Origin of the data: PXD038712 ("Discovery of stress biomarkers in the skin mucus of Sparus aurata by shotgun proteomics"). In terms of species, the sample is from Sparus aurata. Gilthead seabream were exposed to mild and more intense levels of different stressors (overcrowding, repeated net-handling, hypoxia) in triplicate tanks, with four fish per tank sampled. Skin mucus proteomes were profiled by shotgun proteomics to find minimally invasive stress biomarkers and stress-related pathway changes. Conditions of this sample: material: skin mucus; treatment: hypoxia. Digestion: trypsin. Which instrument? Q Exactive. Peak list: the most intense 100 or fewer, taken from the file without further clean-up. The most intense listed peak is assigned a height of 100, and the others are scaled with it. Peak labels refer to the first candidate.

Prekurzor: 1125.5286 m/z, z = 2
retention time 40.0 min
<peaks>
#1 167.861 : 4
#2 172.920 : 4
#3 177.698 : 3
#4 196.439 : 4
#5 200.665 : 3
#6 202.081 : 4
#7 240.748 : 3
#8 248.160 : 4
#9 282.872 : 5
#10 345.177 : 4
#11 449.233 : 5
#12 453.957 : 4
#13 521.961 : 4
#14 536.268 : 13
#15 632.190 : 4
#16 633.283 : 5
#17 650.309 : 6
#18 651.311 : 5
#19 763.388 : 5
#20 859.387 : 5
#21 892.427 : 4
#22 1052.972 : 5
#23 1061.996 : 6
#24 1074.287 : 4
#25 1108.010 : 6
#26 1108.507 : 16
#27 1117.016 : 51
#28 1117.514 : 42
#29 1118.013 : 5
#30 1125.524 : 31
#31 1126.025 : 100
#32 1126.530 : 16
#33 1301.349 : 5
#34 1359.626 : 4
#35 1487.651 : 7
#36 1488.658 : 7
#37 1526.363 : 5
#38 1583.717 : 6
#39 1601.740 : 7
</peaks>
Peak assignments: 248.160 is y2, 449.233 is y4, 536.268 is y5, 650.309 is y6, 763.388 is y7, 892.427 is y8, 859.387 is b7, 1487.651 is b12, 345.177 is y3-NH3, 633.283 is y6-NH3, 1488.658 is y13-H2O, 1052.972 is y18-NH3++, 1583.717 is b13-NH3, 1117.016 is p-NH3++, 1125.524 is p++, 202.081 is int(NS), 651.311 is y6 M+1, 1117.514 is p-NH3++ M+1, 1118.013 is p-NH3++ M+2
Peptide call: QTQTERDELQEEINSSNTK (probable, 90%)
PTMs: none
Precursor error: +0.8 ppm
Bond coverage: 7 of 18
Protein: Myosin-9 (MYH9, A0A671YDP7)
Location: 1724-1742
Species: Sparus aurata
Precursor neutral mass: 2249.043 Da